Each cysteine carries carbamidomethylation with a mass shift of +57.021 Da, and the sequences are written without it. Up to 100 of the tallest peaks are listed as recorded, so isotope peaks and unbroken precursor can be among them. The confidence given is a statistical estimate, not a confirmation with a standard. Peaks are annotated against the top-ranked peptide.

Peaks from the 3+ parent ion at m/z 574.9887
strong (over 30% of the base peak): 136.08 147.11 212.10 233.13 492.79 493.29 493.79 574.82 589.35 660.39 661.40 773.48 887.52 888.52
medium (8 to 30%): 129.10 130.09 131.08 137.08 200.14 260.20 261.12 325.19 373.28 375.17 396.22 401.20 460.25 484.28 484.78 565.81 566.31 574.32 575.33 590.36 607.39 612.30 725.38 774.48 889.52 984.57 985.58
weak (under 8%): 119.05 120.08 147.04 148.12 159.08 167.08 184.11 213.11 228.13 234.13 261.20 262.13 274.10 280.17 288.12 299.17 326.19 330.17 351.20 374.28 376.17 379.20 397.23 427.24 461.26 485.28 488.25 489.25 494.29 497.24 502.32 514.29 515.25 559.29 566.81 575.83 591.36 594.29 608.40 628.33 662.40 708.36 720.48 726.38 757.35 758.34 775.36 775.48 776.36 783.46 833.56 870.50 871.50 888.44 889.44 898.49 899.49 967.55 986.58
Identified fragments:
- y1, 147.11
- y2, 260.20
- y3, 373.28
- y5, 607.39
- y6, 720.48
- y7, 833.56
- b2, 159.08
- b3, 274.10
- y1-H2O, 129.10
- y1-NH3, 130.09
- a2, 131.08
- imm. F, 120.08
- y1 M+1, 148.12
- y2 M+1, 261.20
- y3 M+1, 374.28
- y5 M+1, 608.40
Hits:
1) SADFNNLQILPHILK 90%
Molecular formula: C79H127N21O22; Calculated monoisotopic mass: 1721.9465 Da; Intensity explained: 12%; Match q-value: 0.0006; Observed mass: 1721.944 Da; Order not fixed by the main ion series: S1-A2, F4-Q8, P11-H12

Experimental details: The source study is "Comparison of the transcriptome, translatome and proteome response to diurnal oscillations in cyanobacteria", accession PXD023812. The biological source of the sample is Synechocystis sp. PCC 6803 substr. GT-I. The sample: strain: PCC 6803 substrain GT-I; material: cells; medium: BG-11; setting: turbidostat photobioreactor, artificial day-night light regime, 7% CO2. Digestion protease: trypsin. Measured on Q Exactive HF (HCD).